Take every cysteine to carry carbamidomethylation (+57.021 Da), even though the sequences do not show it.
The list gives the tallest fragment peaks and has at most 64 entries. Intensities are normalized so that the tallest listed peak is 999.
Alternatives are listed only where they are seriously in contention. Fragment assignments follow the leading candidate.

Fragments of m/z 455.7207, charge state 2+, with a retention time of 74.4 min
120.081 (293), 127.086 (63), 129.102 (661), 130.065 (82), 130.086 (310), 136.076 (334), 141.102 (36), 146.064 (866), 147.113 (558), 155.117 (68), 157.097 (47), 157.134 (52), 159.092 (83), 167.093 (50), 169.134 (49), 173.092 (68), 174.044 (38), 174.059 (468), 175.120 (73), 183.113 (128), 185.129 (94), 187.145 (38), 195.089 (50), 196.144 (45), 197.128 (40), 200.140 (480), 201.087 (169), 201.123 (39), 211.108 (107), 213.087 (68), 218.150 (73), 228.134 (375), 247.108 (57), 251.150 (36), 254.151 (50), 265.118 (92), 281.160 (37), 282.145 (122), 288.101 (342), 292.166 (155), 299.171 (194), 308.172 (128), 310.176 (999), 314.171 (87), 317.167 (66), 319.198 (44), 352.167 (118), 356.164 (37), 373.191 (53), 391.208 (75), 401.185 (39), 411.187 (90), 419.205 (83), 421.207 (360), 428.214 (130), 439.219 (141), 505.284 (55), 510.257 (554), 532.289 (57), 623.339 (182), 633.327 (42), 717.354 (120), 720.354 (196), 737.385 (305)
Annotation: y2 = 310.176, a1 = 146.064, y1-H2O = 129.102, y1 = 147.113, y4 = 510.257, internal NL-CO = 200.140, b1 = 174.059, internal NL = 228.134, y3-H2O = 421.207, b2 = 288.101, imm(Y) = 136.076, y1-NH3 = 130.086, y6 = 737.385, y6-NH3 = 720.354, internal NLA = 299.171, y5 = 623.339, internal AE = 201.087, y2-H2O = 292.166, y3 = 439.219, internal NLAE = 428.214, internal LA = 185.129, internal LAE = 314.171, internal AE-CO = 173.092, a3 = 373.191, internal LA-CO = 157.134, b3 = 401.185
ID: (ac)-MNLAEYK 0.99
Modified residues: acetylation on the N-terminus
Molecular formula: C40H63N9O13S
Cleavages seen: 6 of 6
Residues the ladder does not order: none

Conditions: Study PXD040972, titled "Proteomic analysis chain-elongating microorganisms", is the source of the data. enzyme=trypsin. MS2 spectra: HCD, acquired on Q Exactive.